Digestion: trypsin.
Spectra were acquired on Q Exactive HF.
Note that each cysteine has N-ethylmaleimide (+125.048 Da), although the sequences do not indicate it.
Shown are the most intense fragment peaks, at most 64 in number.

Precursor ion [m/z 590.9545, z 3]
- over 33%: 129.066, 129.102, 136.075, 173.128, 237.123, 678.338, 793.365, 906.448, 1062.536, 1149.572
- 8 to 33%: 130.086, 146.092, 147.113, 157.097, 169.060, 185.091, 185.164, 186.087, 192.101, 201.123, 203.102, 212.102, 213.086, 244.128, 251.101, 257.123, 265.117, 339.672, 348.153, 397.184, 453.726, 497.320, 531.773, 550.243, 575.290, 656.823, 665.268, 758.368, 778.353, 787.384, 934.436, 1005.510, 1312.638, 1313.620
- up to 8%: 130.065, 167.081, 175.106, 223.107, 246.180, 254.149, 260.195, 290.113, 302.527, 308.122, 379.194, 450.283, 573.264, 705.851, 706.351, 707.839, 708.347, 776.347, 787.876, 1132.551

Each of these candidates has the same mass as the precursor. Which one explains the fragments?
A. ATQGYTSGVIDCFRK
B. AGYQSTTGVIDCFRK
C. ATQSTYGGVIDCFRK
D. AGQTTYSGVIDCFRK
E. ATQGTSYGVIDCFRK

Answer: D (AGQTTYSGVIDCFRK).

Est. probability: 0.99
Peak annotations:
136.075 immonium Y
906.448 y6
793.365 y5
1149.572 y9
237.123 int(TY-CO)
678.338 y4
129.102 y1-H2O
129.066 b2
1062.536 y8
575.290 y9^2
186.087 int(GQ)
147.113 y1
1312.638 y10
185.091 int(TT-H2O)
656.823 y10^2
130.086 y1-NH3
257.123 b3
453.726 y6^2
203.102 int(TT)
531.773 y8^2
397.184 y5^2
1005.510 y7
265.117 int(TY)
157.097 int(GV)
244.128 int(SGV)
339.672 y4^2
251.101 int(YS)
776.347 y5-NH3
308.122 int(YSG)
175.106 int(TT-CO)
290.113 int(YSG-H2O)
1132.551 y9-NH3
450.283 y3
223.107 int(YS-CO)